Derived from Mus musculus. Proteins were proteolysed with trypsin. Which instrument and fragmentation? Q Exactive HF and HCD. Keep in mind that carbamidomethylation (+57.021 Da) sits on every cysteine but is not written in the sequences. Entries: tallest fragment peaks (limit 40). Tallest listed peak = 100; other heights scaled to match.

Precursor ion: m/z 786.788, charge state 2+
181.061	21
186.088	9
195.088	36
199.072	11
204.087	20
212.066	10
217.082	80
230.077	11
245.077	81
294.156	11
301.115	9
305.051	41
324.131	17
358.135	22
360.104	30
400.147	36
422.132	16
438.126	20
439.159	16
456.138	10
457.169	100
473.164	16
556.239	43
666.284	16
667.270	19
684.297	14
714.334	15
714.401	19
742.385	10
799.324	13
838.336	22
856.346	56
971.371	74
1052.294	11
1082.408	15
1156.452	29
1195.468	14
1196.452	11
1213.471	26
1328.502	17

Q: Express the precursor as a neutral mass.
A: 1571.561 Da, calculated as (m/z − 1.00728) × 2.

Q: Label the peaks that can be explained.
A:
y4 457.169
b2 245.077
a2 217.082
y9 971.371
y8 856.346
y5 556.239
internal GH 195.088
y3 400.147
b3 360.104
y11 1156.452
y12 1213.471
internal DGGQ 358.135
y8-H2O 838.336
y6-NH3 667.270
internal GHE 324.131
y13 1328.502
y6-H2O 666.284
y4-H2O 439.159
y10-NH3 1082.408
y12-H2O 1195.468
y6 684.297
y7 799.324
internal VGH 294.156
internal DGG 230.077
y12-NH3 1196.452
b5-H2O 456.138
internal GQD 301.115
internal GQ 186.088

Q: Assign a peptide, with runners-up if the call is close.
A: DEDGGQDGDQVGHED, probability 99%

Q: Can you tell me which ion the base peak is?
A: The peak at m/z 457.169 is y4: the last 4 residues (GHED), charge 1+.

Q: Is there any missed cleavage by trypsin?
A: No missed cleavages.

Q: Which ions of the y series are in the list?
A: y3, y4, y5, y6, y7, y8, y9, y11, y12 and y13.

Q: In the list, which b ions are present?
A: b2 and b3.